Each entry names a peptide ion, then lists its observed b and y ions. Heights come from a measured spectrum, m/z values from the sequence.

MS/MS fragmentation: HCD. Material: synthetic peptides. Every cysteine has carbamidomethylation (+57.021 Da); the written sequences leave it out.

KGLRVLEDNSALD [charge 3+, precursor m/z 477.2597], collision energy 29
134.045|63 y1,
186.124|1 b2,
247.129|46 y2,
334.234|1 b6++,
398.756|2 b7++,
455.309|2 b4,
456.269|9 b8++,
513.291|27 b9++,
554.377|2 b5,
556.807|86 b10++,
592.325|100 b11++,
648.867|10 b12++,
667.461|4 b6,
796.504|4 b7,
911.531|3 b8,
1025.574|2 b9,
1112.606|1 b10,
1183.643|4 b11

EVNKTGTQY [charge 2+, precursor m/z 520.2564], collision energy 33
182.081|100 y1,
229.118|18 b2,
310.140|13 y2,
343.161|3 b3,
411.187|4 y3,
468.209|2 y4,
471.256|5 b4,
569.257|11 y5,
572.304|4 b5,
629.325|4 b6,
697.352|19 y6,
730.373|7 b7,
811.394|58 y7,
858.432|5 b8,
910.463|2 y8

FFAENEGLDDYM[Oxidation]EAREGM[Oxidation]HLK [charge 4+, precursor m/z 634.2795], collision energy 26
147.113|5 y1,
260.197|3 y2,
295.144|17 b2,
366.181|9 b3,
466.216|5 y11+++,
479.250|3 y8++,
495.224|7 b4,
504.559|2 y12+++,
542.901|12 y13+++,
543.772|8 y9++,
580.596|8 y14+++,
599.603|2 y15+++,
609.267|11 b5,
617.289|16 y10++,
680.631|2 y17+++,
698.821|20 y11++,
738.309|4 b6,
747.325|5 y19+++,
756.334|33 y12++,
795.331|23 b7,
796.668|3 b20+++,
813.848|100 y13++,
870.390|13 y14++,
886.456|3 y7,
898.901|20 y15++,
963.422|2 y16++,
1020.443|3 y17++